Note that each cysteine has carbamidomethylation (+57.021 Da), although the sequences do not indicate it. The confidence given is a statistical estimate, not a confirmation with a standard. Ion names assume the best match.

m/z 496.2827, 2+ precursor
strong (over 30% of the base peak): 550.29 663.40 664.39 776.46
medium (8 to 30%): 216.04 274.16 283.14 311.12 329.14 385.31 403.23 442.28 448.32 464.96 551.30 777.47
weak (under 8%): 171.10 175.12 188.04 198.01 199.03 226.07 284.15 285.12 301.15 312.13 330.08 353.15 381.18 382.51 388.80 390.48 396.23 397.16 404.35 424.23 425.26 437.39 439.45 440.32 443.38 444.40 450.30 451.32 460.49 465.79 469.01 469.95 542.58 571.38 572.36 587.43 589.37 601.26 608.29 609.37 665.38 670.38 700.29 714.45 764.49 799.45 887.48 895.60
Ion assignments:
* 175.12 = y1 +R
* 274.16 = y2 +V
* 403.23 = y3 +E
* 550.29 = y4 +F
* 663.40 = y5 +L
* 776.46 = y6 +I
* 216.04 = b2 +NT
* 329.14 = b3 +I
* 442.28 = b4 +L
* 589.37 = b5 +F
* 199.03 = b2-17
* 311.12 = b3-18
* 424.23 = b4-18
* 571.38 = b5-18
* 700.29 = b6-18
* 799.45 = b7-18
* 188.04 = a2
* 301.15 = a3
* 404.35 = y3 iso1
* 443.38 = b4 iso1
* 551.30 = y4 iso1
* 664.39 = y5 iso1
* 777.47 = y6 iso1
Assignment: NTILFEVR
Reliability: 99%
Modified residues: none | Elemental formula: C45H74N12O13 | Calculated monoisotopic mass: 990.5498 Da | Error: +1.0 ppm | Organism: Mesomycoplasma hyopneumoniae | Precursor neutral mass: 990.551 Da | Stretches of unproven order: N1-T2

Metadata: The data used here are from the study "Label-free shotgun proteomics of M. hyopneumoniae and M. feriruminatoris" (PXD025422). Species in the dataset: Mesomycoplasma hyopneumoniae 232 and Mycoplasma feriruminatoris. Sample conditions: strain: 232; material: cells; medium: Hayflick medium without glucose with 0.5% sodium pyruvate; time: 48 h growth. The enzyme used for digestion was trypsin. Fragmentation by CID; spectra measured on LTQ Orbitrap Velos. Low-resolution MS/MS; allow 0.5 m/z on fragment masses.